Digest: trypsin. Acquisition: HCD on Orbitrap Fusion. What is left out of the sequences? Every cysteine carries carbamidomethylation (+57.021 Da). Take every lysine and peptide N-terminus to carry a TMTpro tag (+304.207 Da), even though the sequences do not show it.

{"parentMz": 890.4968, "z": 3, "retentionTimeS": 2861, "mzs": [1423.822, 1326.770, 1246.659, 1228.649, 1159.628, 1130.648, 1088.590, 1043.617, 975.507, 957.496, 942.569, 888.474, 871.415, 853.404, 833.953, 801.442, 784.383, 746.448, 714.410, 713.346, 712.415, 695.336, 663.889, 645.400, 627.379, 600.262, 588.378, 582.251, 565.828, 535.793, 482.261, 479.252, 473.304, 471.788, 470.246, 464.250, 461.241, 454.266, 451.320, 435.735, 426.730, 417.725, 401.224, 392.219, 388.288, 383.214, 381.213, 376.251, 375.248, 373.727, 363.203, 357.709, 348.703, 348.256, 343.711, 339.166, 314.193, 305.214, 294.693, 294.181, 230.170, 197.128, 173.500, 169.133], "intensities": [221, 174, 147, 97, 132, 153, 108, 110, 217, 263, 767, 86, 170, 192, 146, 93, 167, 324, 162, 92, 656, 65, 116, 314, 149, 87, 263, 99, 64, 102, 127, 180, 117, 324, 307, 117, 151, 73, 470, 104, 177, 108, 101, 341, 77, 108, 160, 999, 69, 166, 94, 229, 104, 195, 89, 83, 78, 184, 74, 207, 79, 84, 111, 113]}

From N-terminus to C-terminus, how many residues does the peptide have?
Residue count: 22.

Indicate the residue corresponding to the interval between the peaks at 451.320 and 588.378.
The gap amounts to 137.058; the matching residue is histidine (H) at residue mass 137.059.

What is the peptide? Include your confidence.
APPGSSSSIASPPVSTPVTGHK (99%)

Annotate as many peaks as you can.
- 451.320: y1 +K
- 588.378: y2 +H
- 294.693: y2++
- 645.400: y3 +G
- 746.448: y4 +T
- 373.727: y4++
- 942.569: y6 +PV
- 471.788: y6++
- 1043.617: y7 +T
- 1130.648: y8 +S
- 565.828: y8++
- 1326.770: y10 +PV
- 663.889: y10++
- 1423.822: y11 +P
- 712.415: y11++
- 376.251: b1 +A
- 473.304: b2 +P
- 627.379: b4 +PG
- 714.410: b5 +S
- 801.442: b6 +S
- 888.474: b7 +S
- 975.507: b8 +S
- 1088.590: b9 +I
- 1159.628: b10 +A
- 1246.659: b11 +S
- 957.496: b8-H2O
- 1228.649: b11-H2O
- 348.256: a1
- 169.133: internal PV-CO
- 197.128: internal PV
- 294.181: internal PPV
- 339.166: internal PPGS
- 381.213: internal SPPV
- 482.261: internal PPVST
- 305.214: intact tag

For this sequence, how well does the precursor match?
With a calculated m/z of 890.4967, the error comes to +0.2 ppm.

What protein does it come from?
Lipoma-preferred partner homolog (Lpp, Q5XI07), residues 142 to 163.

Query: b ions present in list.
b1, b2, b4, b5, b6, b7, b8, b9, b10 and b11.